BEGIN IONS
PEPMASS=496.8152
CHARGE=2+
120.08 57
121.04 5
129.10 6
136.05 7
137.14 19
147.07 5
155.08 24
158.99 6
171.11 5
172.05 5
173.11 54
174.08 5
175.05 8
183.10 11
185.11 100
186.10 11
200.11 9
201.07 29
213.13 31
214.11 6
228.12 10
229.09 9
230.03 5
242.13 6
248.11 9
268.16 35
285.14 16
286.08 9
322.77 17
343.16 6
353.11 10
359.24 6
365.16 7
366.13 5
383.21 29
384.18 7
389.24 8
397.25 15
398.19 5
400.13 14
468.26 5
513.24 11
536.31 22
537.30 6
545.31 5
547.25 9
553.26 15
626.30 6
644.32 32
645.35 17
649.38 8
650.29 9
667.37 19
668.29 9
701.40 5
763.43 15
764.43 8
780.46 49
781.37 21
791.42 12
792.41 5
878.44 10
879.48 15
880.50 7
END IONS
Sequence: IVLNGIDLK(+8) [confident, 99%]
Formula: C39[13C]6H81N9[15N]2O13 | Precursor mass error: +0.1 ppm | Protein match: UDP-N-acetylglucosamine--peptide N-acetylglucosaminyltransferase 110 kDa subunit (OGT, O15294) | Location: 734-742 | Species: Homo sapiens | Observed mass: 991.616 Da | Order not shown by the fragments: G5-I6
Fragment matches: 137.14 y1-18 | 155.08 y1 | 185.11 a2 | 213.13 b2 | 268.16 y2 | 365.16 y3-18 | 383.21 y3 | 384.18 y3+i | 536.31 y5-17 | 537.30 y5-17+i | 553.26 y5 | 649.38 y6-18 | 650.29 y6-17 | 667.37 y6 | 668.29 y6+i | 763.43 y7-17 | 764.43 y7-17+i | 780.46 y7 | 781.37 y7+i | 879.48 y8 | 880.50 y8+i

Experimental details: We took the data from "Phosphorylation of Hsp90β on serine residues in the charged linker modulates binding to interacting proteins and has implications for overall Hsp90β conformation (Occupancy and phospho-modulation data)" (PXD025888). The sample was prepared from Homo sapiens. The spectra were recorded on Orbitrap Fusion. Fragment m/z values are accurate only to about 0.5.